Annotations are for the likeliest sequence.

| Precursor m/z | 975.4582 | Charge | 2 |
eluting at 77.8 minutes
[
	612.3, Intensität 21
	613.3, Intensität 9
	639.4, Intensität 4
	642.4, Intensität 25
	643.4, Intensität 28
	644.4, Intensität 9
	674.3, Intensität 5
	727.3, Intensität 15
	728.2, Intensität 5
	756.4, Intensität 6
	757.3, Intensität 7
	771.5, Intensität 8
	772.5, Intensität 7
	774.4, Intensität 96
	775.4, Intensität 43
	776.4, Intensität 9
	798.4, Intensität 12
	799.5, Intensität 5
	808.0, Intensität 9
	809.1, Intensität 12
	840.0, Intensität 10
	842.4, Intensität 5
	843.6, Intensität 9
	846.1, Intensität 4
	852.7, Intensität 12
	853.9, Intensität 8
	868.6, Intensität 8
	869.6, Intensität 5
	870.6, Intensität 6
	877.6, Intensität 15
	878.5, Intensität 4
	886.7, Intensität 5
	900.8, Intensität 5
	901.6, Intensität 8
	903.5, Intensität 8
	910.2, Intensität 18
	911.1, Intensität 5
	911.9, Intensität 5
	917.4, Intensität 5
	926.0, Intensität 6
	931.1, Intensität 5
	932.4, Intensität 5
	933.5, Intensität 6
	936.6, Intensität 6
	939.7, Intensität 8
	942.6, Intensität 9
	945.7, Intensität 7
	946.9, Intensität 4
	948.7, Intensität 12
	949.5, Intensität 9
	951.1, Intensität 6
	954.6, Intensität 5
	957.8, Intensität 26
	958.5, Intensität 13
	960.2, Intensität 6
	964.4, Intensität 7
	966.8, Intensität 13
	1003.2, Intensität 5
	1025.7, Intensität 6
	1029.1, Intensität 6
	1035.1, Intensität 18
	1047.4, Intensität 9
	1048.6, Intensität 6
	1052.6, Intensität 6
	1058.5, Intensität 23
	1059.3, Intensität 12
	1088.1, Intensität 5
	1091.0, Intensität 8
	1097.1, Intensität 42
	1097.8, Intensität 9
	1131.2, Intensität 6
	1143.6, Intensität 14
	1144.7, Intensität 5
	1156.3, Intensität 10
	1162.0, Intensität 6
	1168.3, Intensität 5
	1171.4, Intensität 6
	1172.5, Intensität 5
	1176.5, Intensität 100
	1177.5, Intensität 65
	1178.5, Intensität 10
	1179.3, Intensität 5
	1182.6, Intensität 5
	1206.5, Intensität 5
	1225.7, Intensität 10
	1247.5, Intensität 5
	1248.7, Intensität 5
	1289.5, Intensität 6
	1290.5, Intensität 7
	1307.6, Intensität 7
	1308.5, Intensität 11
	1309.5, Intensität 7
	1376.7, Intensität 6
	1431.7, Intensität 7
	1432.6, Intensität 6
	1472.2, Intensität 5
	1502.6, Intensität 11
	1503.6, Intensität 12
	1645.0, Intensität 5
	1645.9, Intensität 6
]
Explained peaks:
mz,ion
643.4,b6-18
644.4,b6-18 iso1
756.4,y8-18
757.3,y8-17
774.4,y8
775.4,y8 iso1
809.1,b15(2+)
852.7,b16(2+)
903.5,y9
932.4,b8
966.8,precursor-18(2+)
1047.4,b9
1048.6,b9 iso1
1176.5,b10
1177.5,b10 iso1
1289.5,y12
1376.7,y13
1431.7,b13
1432.6,b13 iso1
1502.6,b14
1503.6,b14 iso1
Best match: LFLEASDRDEPGTANSDL
Reliability: 0.99
Close rivals: none close
Modifications: none
Chemical formula: C82H128N22O33
Calculated monoisotopic mass: 1948.9014 Da
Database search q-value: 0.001

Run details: Organism: Homo sapiens. Recorded for this sample: method: Orbitrap Fusion Lumos, chymotrypsin digest, CID. Protein digestion was performed with chymotrypsin. Fragmentation by CID. Low-resolution MS/MS; allow 0.5 m/z on fragment masses.